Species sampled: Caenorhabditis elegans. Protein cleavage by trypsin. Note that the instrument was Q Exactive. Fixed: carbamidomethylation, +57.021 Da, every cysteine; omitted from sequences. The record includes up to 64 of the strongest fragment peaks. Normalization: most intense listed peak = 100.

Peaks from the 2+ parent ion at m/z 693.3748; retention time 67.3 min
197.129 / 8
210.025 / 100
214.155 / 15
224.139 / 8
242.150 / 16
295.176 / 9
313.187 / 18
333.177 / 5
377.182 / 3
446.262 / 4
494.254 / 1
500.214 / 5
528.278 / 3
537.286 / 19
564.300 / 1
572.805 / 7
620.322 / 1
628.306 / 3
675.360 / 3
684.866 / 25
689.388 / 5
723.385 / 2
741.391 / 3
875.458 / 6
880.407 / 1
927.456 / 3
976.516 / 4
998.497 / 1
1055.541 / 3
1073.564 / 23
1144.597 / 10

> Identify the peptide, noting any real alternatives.
QLAPTWDKLGEK
Match confidence: very high
Competing matches: n/a

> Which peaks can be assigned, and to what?
214.155 is a2 | 224.139 is b2-18 | 242.150 is b2 | 295.176 is b3-18 | 313.187 is b3 | 333.177 is y3 | 446.262 is y4 | 500.214 is int(PTWD) | 528.278 is y9-18^2 | 537.286 is y9^2 | 572.805 is y10^2 | 620.322 is b11^2 | 628.306 is int(PTWDK) | 684.866 is precursor-17^2 | 689.388 is y6 | 741.391 is int(PTWDKL) | 875.458 is y7 | 976.516 is y8 | 1073.564 is y9 | 1144.597 is y10

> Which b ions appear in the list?
b2, b3 and b11.